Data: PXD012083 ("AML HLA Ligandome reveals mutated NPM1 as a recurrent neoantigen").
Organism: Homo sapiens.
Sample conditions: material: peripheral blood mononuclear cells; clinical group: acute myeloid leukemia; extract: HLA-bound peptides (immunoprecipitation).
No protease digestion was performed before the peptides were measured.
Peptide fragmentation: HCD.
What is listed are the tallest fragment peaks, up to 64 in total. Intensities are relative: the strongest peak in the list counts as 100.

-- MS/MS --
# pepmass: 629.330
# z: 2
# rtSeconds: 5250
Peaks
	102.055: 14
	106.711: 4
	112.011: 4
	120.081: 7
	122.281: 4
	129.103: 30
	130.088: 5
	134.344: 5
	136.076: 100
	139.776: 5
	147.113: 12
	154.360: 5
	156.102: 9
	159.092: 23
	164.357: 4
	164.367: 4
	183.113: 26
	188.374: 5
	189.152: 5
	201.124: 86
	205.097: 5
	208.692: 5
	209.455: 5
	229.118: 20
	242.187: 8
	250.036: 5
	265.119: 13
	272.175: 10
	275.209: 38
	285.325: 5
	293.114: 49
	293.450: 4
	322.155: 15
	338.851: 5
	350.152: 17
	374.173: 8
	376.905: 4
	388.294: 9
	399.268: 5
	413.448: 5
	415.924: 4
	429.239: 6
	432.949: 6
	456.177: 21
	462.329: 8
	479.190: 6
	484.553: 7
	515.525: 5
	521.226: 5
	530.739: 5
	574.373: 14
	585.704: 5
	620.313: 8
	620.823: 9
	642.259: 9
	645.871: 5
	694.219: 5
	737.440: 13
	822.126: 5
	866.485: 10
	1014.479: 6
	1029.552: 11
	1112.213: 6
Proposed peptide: EVYEYWIKK
Confidence in the match: 0.99
Elemental formula: C62H88N12O16
Calculated mass: 1256.6441 Da
Protein: Enhancer of polycomb homolog 1 (EPC1, Q9H2F5)
Position in protein: 173-181
Order not fixed by the main ion series: E1-V2
Assignments: 102.06 (a1) | 129.10 (y1-18) | 130.09 (y1-17) | 136.08 (imm. Y) | 147.11 (y1) | 159.09 (imm. W) | 201.12 (a2) | 229.12 (b2) | 242.19 (int(IK)) | 265.12 (int(YE-28)) | 275.21 (y2) | 293.11 (int(YE)) | 322.16 (int(YW-28)) | 350.15 (int(YW)) | 374.17 (b3-18) | 388.29 (y3) | 456.18 (int(YEY)) | 521.23 (b4) | 574.37 (y4) | 620.82 (parent-17^2+) | 642.26 (int(YEYW)) | 737.44 (y5) | 866.49 (y6) | 1029.55 (y7)